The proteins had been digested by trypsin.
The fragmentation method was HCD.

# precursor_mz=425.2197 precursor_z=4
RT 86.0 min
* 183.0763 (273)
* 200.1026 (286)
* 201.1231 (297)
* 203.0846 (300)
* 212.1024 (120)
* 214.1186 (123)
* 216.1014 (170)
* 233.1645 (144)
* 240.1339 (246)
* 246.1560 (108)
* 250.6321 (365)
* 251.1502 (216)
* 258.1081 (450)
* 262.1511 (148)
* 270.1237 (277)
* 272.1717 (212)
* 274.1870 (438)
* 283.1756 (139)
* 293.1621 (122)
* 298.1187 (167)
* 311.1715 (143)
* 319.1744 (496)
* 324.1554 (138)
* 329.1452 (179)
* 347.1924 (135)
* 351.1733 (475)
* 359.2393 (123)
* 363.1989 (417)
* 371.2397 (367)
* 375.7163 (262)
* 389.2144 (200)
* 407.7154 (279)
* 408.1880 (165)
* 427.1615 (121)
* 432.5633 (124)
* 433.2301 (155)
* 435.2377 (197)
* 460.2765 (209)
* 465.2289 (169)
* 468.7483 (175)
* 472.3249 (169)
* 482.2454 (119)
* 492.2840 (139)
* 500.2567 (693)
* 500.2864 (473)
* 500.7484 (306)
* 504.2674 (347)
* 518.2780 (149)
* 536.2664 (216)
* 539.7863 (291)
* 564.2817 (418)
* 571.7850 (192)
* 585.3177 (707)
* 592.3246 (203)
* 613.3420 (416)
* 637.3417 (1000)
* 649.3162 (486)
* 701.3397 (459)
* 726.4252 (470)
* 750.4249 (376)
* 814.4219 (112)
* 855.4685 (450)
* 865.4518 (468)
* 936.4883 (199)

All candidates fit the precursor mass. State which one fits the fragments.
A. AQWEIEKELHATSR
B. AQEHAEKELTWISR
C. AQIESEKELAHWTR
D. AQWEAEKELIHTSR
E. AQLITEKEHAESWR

D fits best. Matched ions (b and y): 6 for A, 4 for B, 3 for C, 10 for D and 2 for E.

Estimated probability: 0.99
Labelled peaks:
| m/z | ion |
|---|---|
| 183.0763 | b2-NH3 |
| 200.1026 | b2 |
| 250.6321 | y4^2+ |
| 262.1511 | y2 |
| 363.1989 | y3 |
| 482.2454 | y4-H2O |
| 492.2840 | y8^2+ |
| 500.2567 | y4 |
| 592.3246 | y10^2+ |
| 613.3420 | y5 |
| 726.4252 | y6 |
| 855.4685 | y7 |
Likely also present: MAAADLHELM(ox)R, 3+, precursor 425.20. Ions: b2 203.0846, y3 435.2377, y4 564.2817, y5 701.3397, y6 814.4219